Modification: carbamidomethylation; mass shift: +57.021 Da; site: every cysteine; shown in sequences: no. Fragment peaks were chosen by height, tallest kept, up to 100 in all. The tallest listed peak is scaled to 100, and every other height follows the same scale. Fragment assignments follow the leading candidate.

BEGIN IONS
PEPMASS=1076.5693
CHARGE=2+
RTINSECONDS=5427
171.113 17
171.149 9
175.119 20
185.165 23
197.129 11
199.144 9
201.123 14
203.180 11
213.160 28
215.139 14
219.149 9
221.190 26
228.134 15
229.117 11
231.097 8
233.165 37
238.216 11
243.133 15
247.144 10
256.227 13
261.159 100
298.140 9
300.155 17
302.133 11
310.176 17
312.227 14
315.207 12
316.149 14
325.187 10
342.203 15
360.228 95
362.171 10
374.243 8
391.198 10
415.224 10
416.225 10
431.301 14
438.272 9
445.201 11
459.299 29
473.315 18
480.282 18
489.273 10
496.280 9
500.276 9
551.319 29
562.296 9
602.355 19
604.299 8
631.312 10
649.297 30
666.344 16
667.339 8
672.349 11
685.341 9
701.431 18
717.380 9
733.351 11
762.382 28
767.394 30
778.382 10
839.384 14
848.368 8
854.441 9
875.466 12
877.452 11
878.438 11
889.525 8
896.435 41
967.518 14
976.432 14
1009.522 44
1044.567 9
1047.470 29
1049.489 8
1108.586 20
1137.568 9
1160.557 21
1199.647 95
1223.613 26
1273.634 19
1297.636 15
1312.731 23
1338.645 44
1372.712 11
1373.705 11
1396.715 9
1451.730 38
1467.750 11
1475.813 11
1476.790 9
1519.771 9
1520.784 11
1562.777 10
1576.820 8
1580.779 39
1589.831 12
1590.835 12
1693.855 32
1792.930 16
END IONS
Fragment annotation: 261.16 -> b(2), 360.23 -> b(3), 1338.65 -> y(12), 1009.52 -> y(9), 896.44 -> y(8), 1580.78 -> y(14), 1451.73 -> y(13), 233.17 -> a(2), 1693.86 -> y(15), 767.39 -> y(7), 551.32 -> y(5), 459.30 -> b(4), 1223.61 -> y(11), 1108.59 -> y(10), 480.28 -> y(4), 701.43 -> b(6), 310.18 -> y(2), 666.34 -> y(6), 1792.93 -> y(16), 342.20 -> internal VLE, 431.30 -> a(4), 312.23 -> internal LVV, 878.44 -> y(8)-H2O, 1562.78 -> y(14)-H2O, 1044.57 -> b(9)
Sequences that fit: {"FLVVLELDDVIETDAGLYK": "90%"}
Calculated monoisotopic mass: 2151.1351 Da | Explained intensity: 42% | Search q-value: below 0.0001 | Precursor neutral mass: 2151.124 Da | Residues whose order the peaks leave open: F1-L2, G16-L17, Y18-K19

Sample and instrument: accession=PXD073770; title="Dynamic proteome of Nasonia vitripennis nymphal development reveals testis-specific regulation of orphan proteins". organism=Nasonia vitripennis. Enzyme: trypsin. The data come from Q Exactive HF.